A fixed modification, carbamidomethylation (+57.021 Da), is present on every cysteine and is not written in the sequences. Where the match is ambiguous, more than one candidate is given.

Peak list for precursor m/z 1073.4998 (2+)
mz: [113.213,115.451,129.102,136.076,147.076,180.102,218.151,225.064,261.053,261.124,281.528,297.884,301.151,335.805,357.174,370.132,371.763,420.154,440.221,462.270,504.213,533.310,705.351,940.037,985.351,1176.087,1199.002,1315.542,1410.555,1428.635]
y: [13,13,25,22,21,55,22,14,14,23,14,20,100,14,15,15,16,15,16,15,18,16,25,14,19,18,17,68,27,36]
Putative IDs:
1. LM(+15.99)DGATLLSCSEFGDAMIAK: high, 90%
Monoisotopic mass: 2144.9792 Da
Mass error: +2.7 ppm
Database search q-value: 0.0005
Measured neutral mass: 2144.985 Da
Order not fixed by the main ion series: L1-M2, D3-A5, T6-L7, S9-F13, G14-D15, M17-I18, A19-K20
Marked peaks:
  129.10 y(1)-H2O
  218.15 y(2)
  261.12 b(2)
  462.27 y(4)
  504.21 b(5)
  533.31 y(5)
  705.35 y(7)
  1315.54 y(12)
  1428.64 y(13)

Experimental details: The sample was digested using trypsin. Analysis was carried out on Orbitrap Fusion. The software merged each recognised isotope cluster into one peak at charge 1.